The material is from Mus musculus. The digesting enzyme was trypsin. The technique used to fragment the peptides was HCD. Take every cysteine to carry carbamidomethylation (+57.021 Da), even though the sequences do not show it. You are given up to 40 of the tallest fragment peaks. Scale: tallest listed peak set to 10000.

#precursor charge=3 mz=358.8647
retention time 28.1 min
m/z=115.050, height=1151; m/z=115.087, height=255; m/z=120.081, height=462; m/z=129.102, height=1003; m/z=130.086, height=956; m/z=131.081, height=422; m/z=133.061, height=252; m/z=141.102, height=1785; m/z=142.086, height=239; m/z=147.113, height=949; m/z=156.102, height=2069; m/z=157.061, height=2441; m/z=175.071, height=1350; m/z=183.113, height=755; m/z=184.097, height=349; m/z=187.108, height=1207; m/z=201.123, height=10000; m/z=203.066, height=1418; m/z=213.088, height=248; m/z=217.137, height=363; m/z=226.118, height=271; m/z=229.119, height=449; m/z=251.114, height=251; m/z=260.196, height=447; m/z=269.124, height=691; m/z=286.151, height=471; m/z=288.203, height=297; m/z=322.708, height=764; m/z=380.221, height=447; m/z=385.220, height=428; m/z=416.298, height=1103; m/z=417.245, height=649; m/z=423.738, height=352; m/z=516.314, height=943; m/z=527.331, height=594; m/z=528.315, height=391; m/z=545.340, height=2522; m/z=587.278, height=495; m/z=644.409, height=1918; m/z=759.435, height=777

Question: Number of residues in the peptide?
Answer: Peptide length = 9 residues.

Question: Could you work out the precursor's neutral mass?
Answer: The value is 1073.572 Da, the product of (m/z − 1.00728) and 3.

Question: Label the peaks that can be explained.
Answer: y1-H2O = 129.102; y1-NH3 = 130.086; y1 = 147.113; internal SD-CO = 175.071; a2 = 201.123; internal SD = 203.066; b2 = 229.119; y2 = 260.196; internal ER = 286.151; y5^2+ = 322.708; y6^2+ = 380.221; internal VER = 385.220; y3 = 416.298; y7^2+ = 423.738; y4-H2O = 527.331; y4-NH3 = 528.315; y4 = 545.340; y5 = 644.409; y6 = 759.435

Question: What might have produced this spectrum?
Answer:
1. DISDVERLK, probability 0.99

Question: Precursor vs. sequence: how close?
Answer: The error is +0.5 ppm relative to the theoretical m/z of 358.8645.

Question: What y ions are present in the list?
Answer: y1, y2, y3, y4, y5, y6 and y7.